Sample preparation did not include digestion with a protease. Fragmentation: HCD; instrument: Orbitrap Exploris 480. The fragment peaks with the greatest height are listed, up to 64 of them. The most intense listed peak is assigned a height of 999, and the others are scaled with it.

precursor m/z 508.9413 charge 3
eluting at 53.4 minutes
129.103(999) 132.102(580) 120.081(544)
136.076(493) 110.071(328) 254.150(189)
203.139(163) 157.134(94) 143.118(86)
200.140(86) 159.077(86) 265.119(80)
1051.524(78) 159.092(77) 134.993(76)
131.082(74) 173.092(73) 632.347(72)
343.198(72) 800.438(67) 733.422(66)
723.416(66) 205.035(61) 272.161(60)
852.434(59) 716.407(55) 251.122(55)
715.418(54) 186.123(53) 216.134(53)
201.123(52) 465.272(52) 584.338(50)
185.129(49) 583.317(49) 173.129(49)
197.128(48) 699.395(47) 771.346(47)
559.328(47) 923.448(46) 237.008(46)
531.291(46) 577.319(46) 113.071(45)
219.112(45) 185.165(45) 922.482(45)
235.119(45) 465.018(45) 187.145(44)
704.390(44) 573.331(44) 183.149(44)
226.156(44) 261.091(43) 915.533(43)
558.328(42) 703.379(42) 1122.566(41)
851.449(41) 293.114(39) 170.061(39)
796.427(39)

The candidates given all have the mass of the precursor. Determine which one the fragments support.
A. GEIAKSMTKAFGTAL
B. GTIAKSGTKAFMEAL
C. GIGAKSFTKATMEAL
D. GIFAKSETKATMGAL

Option B. Matched b and y ions per candidate: 2 for A, 7 for B, 2 for C and 2 for D.

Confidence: near certain
Peak identities: y1+ = 132.102, imm(F) = 120.081, b3-H2O+ = 254.150, y2+ = 203.139, b2+ = 159.077, a2+ = 131.082, b4+ = 343.198, b3+ = 272.161, y2-H2O+ = 185.129, b10+ = 915.533, b6+ = 558.328